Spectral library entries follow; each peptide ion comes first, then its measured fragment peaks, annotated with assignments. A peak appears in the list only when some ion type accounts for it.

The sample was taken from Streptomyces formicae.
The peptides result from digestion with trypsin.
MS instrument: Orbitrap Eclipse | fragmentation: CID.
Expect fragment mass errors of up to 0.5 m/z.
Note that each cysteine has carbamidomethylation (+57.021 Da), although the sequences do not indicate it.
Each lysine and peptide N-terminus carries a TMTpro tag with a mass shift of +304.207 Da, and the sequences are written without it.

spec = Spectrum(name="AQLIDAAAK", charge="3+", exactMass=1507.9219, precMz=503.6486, data={
    423.2: (10.02, "b5(2+)"),
    451.3: (74.12, "y1"),
    452.2: (7.87, "y1+i"),
    458.7: (65.82, "b6(2+)"),
    494.3: (100.00, "b7(2+)"),
    522.3: (54.98, "y2"),
    529.8: (66.02, "b8(2+)"),
    593.4: (12.72, "y3"),
    617.3: (2.80, "b3")
})
Match confidence: 0.99

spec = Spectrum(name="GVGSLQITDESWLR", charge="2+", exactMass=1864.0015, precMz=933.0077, data={
    362.2: (13.34, "b1"),
    461.3: (18.24, "b2"),
    561.3: (28.96, "y4"),
    690.4: (100.00, "y5"),
    846.5: (36.65, "b6"),
    906.4: (31.67, "y7"),
    923.9: (21.92, "precursor-H2O(2+)"),
    959.5: (26.90, "b7"),
    1019.5: (20.03, "y8"),
    1060.6: (12.88, "b8"),
    1147.6: (14.07, "y9"),
    1175.7: (97.02, "b9"),
    1260.6: (14.47, "y10"),
    1304.7: (38.38, "b10"),
    1404.7: (52.78, "y12"),
    1503.7: (17.68, "y13"),
    1690.8: (15.30, "b13")
})
Match confidence: 0.99

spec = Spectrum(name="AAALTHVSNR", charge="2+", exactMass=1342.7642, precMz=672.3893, data={
    376.2: (55.04, "y3 or b1"),
    435.2: (23.83, "b6(2+)"),
    447.3: (18.75, "b2"),
    518.3: (21.13, "b3"),
    612.3: (21.64, "y5"),
    631.4: (23.60, "b4"),
    663.4: (67.22, "precursor-H2O(2+)"),
    713.3: (21.47, "y6"),
    732.4: (26.59, "b5"),
    826.5: (19.01, "y7"),
    897.5: (27.67, "y8"),
    968.5: (100.00, "y9"),
    969.5: (14.65, "y9+i"),
    1169.6: (20.74, "b9")
})
Match confidence: 0.99

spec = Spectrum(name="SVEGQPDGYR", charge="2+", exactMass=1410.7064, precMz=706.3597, data={
    392.2: (6.77, "b1"),
    395.2: (100.00, "y3"),
    491.3: (9.19, "b2"),
    590.2: (7.56, "y5-NH3"),
    607.2: (6.20, "y5"),
    620.4: (18.83, "b3"),
    698.3: (16.82, "precursor-NH3(2+)"),
    792.4: (22.57, "y7"),
    805.4: (32.45, "b5"),
    1017.5: (60.61, "b7")
})
Match confidence: 0.99